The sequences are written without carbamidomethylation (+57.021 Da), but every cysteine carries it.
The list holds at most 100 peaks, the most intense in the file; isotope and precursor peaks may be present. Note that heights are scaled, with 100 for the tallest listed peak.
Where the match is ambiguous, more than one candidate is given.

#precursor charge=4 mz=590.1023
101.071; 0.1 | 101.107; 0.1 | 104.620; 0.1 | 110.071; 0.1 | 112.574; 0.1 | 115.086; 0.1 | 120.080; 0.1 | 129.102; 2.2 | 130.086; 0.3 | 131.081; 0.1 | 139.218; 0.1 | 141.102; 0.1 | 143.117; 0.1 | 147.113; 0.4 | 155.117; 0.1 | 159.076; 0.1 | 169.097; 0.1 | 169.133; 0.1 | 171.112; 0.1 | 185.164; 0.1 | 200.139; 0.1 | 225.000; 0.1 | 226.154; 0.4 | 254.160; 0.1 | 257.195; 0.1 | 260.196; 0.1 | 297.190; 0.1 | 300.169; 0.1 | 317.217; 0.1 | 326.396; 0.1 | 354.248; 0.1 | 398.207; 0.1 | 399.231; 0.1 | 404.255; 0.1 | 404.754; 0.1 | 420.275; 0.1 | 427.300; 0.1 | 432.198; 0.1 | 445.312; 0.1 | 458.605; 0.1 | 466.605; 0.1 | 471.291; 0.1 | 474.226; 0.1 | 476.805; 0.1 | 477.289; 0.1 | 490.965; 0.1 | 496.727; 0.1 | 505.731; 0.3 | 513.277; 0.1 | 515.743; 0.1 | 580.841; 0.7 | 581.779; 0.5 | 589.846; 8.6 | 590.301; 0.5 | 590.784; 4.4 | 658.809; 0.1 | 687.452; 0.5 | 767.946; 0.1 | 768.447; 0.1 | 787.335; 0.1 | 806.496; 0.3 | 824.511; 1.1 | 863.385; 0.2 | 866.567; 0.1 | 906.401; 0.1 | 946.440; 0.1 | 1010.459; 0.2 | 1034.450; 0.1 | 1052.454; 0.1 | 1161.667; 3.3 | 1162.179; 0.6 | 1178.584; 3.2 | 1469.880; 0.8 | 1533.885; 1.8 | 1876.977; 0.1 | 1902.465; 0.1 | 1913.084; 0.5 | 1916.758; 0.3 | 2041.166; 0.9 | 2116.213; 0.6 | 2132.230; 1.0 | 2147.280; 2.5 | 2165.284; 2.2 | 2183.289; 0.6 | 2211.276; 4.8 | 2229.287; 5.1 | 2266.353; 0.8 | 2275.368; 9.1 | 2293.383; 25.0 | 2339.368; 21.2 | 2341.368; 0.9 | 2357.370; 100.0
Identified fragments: 101.107 imm K, 110.071 imm H, 120.080 imm F, 129.102 y1-H2O+, 130.086 y1-NH3+, 147.113 y1+, 226.154 b2+, 260.196 y2+, 317.217 y3+, 427.300 y4-H2O+, 445.312 y4+, 476.805 y8++, 687.452 y6+, 824.511 y7+, 1469.880 b12-CH4SO+, 1533.885 b12+, 1913.084 b15+, 2041.166 b16+, 2132.230 y17+, 2147.280 b18-CH4SO+, 2183.289 a18+, 2211.276 b18+
Rank 1: PKFLRNM[Oxidation]RFAKKHNKKGLK (0.60)

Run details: Material from Homo sapiens was analysed. Conditions of this sample: strain: Jurkat; material: cells; health: T-cell acute lymphoblastic leukemia; treatment: lysis with Triton X-100; dose: 0.113% (w/v); detergent concentration: high relative to critical micelle concentration; extract: HLA class I immunoprecipitation (W6/32); fraction: pooled even fractions. Data were acquired on peptides that had not been treated with a protease. Source instrument: Orbitrap Fusion Lumos.